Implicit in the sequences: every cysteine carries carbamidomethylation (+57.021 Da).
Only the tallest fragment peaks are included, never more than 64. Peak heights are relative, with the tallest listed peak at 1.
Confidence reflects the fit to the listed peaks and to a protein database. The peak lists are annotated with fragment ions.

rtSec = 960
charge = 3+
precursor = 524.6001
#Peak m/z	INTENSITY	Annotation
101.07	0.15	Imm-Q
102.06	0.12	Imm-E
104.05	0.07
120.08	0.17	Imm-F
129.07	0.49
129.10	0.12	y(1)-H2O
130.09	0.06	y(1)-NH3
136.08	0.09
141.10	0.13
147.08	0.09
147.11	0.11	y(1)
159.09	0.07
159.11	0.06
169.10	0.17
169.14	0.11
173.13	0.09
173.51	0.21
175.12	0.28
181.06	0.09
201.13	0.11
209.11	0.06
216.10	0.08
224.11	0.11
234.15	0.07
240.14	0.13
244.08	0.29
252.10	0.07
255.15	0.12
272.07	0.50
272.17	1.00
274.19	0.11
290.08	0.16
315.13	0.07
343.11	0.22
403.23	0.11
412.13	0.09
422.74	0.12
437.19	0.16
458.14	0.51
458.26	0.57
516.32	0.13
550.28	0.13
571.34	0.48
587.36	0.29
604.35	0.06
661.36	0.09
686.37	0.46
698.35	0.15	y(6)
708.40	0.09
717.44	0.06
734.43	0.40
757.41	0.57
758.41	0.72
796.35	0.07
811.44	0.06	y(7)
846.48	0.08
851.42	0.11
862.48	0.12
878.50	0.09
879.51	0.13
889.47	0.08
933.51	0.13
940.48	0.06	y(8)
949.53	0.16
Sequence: PGTTFQELGDHIEK
Estimated probability: 0.50
Observed mass: 1570.778 Da

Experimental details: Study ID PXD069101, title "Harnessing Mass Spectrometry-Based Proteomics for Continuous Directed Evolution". The biological material was derived from Saccharomyces cerevisiae. Digested with trypsin. Method used for fragmentation: HCD.